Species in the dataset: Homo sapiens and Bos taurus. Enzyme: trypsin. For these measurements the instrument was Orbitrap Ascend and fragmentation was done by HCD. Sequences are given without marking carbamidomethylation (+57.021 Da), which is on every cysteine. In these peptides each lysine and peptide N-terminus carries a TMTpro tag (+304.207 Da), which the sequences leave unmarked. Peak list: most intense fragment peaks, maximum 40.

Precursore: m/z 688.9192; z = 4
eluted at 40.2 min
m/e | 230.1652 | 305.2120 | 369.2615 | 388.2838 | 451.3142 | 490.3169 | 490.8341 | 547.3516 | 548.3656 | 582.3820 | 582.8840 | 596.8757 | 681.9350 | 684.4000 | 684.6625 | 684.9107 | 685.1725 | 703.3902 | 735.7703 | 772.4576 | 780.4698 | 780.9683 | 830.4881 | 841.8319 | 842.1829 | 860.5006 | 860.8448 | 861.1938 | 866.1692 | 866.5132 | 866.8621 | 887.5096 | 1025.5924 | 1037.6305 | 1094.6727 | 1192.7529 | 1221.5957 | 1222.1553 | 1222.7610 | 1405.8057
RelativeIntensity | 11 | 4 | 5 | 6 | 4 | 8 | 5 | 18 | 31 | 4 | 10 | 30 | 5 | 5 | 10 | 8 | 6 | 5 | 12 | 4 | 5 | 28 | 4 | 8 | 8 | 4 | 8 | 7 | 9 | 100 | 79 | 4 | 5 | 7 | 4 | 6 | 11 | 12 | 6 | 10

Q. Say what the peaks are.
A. intact tag = 305.2120; b1++ = 369.2615; y1 = 451.3142; b3++ = 490.3169; y3++ = 490.8341; b4++ = 547.3516; y2 = 548.3656; b5++ = 596.8757; parent-NH3++++ = 684.6625; parent-NH3++++ isotope = 684.9107; b12+++ = 735.7703; y9-NH3++ = 772.4576; y9++ = 780.9683; y10++ = 830.4881; y11++ = 887.5096; b5 = 1192.7529

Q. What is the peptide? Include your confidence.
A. KIENVPTGPNNKPK
Assignment confidence: firm

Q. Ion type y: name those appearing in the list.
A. y1, y2, y3, y9, y10 and y11.